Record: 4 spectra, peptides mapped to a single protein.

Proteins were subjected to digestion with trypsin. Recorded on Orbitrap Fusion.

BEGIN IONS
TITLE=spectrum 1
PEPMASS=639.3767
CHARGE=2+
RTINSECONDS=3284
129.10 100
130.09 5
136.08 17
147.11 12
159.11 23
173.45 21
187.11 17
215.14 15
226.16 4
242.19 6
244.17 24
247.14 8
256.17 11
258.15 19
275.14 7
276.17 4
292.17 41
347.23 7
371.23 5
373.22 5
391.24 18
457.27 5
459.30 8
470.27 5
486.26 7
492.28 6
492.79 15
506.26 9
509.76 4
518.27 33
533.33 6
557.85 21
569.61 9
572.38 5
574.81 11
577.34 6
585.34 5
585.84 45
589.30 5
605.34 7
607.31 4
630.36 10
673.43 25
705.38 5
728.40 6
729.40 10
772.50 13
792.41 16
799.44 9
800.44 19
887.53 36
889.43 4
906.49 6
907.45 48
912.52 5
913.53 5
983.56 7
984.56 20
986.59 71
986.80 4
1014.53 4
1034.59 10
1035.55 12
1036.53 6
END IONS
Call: YKVDVTLSKPK [high]
Matched peaks:
129.10 → y1-H2O
130.09 → y1-NH3
136.08 → imm. Y
147.11 → y1
226.16 → y2-H2O
244.17 → y2
275.14 → b2-NH3
292.17 → b2
373.22 → b3-H2O
391.24 → b3
459.30 → y4
506.26 → b4
557.85 → y10^2
572.38 → y5
577.34 → a5
605.34 → b5
673.43 → y6
772.50 → y7
887.53 → y8
906.49 → b8
986.59 → y9
1034.59 → b9

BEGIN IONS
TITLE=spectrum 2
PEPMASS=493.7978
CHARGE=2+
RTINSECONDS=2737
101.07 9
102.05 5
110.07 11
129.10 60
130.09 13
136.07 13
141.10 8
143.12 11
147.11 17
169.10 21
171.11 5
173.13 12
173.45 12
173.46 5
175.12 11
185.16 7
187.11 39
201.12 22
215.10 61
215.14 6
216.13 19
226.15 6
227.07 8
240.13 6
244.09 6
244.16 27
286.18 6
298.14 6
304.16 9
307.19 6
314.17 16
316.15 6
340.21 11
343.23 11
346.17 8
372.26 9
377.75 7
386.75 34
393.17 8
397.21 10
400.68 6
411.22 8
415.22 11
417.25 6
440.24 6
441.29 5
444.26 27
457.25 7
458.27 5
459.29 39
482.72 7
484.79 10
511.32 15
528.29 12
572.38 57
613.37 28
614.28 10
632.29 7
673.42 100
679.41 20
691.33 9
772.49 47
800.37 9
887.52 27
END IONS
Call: VDVTLSKPK [high]
Matched peaks:
129.10 → y1-H2O
130.09 → y1-NH3
147.11 → y1
173.13 → internal VT-CO
187.11 → a2
201.12 → internal VT
215.10 → b2
215.14 → internal TL
216.13 → internal SK
226.15 → y2-H2O
244.16 → y2
286.18 → a3
298.14 → internal DVT-H2O
314.17 → b3
316.15 → internal DVT
372.26 → y3
377.75 → y7-H2O^2
386.75 → y7^2
397.21 → b4-H2O
415.22 → b4
444.26 → y8^2
459.29 → y4
484.79 → precursor-H2O^2
572.38 → y5
673.42 → y6
772.49 → y7
887.52 → y8

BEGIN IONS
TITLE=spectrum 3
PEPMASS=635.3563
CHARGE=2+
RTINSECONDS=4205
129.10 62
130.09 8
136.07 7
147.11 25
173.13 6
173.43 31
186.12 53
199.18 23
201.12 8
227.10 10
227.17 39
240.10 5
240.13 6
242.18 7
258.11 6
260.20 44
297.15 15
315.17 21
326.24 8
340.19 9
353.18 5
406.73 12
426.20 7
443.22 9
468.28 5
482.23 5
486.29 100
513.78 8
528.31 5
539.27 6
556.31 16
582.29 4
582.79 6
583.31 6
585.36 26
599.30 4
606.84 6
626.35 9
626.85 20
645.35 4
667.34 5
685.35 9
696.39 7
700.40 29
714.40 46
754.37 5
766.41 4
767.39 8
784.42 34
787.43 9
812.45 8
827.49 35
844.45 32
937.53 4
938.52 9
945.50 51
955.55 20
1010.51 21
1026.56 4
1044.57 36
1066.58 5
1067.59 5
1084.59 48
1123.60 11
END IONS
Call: GKEQIEVPELK [high]
Matched peaks:
129.10 → y1-H2O
130.09 → y1-NH3
147.11 → y1
186.12 → b2
227.10 → internal PE
240.10 → internal EQ-H2O
242.18 → y2-H2O
258.11 → internal EQ
260.20 → y2
297.15 → b3-H2O
315.17 → b3
340.19 → internal PEL
426.20 → b4-NH3
443.22 → b4
468.28 → y4-H2O
486.29 → y4
528.31 → a5
556.31 → b5
585.36 → y5
606.84 → y10^2
626.35 → precursor-H2O^2
667.34 → b6-H2O
685.35 → b6
696.39 → y6-H2O
714.40 → y6
766.41 → b7-H2O
767.39 → b7-NH3
784.42 → b7
827.49 → y7
937.53 → y8-H2O
938.52 → y8-NH3
955.55 → y8
1010.51 → b9
1066.58 → y9-H2O
1067.59 → y9-H2O M+1
1084.59 → y9
1123.60 → b10

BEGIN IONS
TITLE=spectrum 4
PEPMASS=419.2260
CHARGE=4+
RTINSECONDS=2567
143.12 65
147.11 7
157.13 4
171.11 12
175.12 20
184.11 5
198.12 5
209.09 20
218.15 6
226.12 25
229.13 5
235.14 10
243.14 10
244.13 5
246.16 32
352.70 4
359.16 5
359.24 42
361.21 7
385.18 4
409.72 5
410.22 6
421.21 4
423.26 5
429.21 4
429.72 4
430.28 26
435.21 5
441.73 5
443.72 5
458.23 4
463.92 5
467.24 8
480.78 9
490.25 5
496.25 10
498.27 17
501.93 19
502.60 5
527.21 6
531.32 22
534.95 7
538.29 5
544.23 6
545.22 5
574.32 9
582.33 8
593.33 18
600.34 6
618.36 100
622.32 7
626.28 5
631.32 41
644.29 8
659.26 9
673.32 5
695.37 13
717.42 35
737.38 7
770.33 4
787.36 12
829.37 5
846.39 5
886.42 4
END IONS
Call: AVNKGEDDKVSTALAR [high]
Matched peaks:
143.12 → a2
171.11 → b2
175.12 → y1
198.12 → b4-H2O^2
229.13 → y2-NH3
243.14 → internal NK
244.13 → internal DK
246.16 → y2
359.16 → internal DDK
359.24 → y3
423.26 → y8^2
429.21 → internal NKGE
430.28 → y4
463.92 → y13^3
480.78 → y9^2
501.93 → y14^3
531.32 → y5
534.95 → y15^3
538.29 → y10^2
600.34 → y6-H2O
618.36 → y6
622.32 → y12-H2O^2
631.32 → y12^2
695.37 → y13^2
717.42 → y7
829.37 → b8

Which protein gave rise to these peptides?
Putative translation elongation factor G (CLOSTASPAR_05682, C0D8T3, [Clostridium] asparagiforme).

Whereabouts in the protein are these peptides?
GKEQIEVPELK (359-369), AVNKGEDDKVSTALAR (413-428), YKVDVTLSKPK (468-478), VDVTLSKPK (470-478).

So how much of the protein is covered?
38 of 698 amino acid residues (5%).